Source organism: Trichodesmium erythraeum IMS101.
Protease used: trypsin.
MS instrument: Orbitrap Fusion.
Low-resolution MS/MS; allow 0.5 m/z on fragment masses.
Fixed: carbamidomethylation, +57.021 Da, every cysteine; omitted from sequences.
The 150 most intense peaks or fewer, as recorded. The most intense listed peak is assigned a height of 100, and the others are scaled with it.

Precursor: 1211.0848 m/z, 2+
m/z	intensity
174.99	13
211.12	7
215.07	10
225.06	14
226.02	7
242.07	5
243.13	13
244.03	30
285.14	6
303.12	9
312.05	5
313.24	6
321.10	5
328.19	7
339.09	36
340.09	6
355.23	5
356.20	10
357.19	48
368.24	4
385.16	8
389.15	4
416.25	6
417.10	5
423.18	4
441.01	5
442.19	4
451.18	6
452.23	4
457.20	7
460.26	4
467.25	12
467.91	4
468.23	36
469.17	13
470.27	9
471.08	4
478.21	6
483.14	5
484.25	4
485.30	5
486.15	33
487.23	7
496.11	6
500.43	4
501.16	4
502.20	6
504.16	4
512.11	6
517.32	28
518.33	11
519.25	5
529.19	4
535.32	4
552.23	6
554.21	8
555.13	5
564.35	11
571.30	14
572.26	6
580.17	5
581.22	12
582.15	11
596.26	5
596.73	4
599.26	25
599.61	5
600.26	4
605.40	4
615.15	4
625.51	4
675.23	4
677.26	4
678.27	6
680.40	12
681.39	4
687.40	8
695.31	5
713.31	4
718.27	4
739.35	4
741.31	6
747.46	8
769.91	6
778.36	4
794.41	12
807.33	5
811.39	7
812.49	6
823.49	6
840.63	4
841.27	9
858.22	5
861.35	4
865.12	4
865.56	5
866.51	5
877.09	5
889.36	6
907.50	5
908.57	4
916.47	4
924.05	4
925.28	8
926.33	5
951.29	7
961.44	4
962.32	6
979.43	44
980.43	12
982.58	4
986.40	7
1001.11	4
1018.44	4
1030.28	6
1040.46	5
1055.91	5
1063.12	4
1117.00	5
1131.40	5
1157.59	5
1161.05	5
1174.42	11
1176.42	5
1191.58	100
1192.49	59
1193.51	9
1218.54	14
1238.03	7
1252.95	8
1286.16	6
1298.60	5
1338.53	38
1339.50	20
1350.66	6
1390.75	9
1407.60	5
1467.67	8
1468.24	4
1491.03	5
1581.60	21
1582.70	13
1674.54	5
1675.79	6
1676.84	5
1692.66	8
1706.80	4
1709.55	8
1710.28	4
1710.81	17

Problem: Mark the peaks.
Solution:
ion	m/z
y1 +R	174.99
y2 +Q	303.12
y3 +I	416.25
y4 +T	517.32
y5 +Y	680.40
y6 +N	794.41
y7 +A	865.56
y8 +N	979.43
y10 +PD	1191.58
y11 +F	1338.53
y12 +E	1467.67
y13 +N	1581.60
b2 +EL	243.13
b3 +N	357.19
b4 +E	486.15
b5 +L	599.26
y2-H2O	285.14
y8-H2O	961.44
y14-NH3	1692.66
b2-H2O	225.06
b3-H2O	339.09
b4-H2O	468.23
b5-H2O	581.22
b6-NH3	695.31
b7-NH3	823.49
a2	215.07
a5	571.30
b4 M+1	487.23
y4 M+1	518.33
y5 M+1	681.39
y8 M+1	980.43
y10 M+1	1192.49
y11 M+1	1339.50
y13 M+1	1582.70

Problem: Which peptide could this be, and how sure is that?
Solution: ELNELIQNEFPDNANYTIQR (99%)

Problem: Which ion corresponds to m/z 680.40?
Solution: The annotation at m/z 680.40 is y5, which stands for the last 5 residues (YTIQR), charge 1+.

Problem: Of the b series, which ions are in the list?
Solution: b2, b3, b4 and b5.

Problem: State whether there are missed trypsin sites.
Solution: No.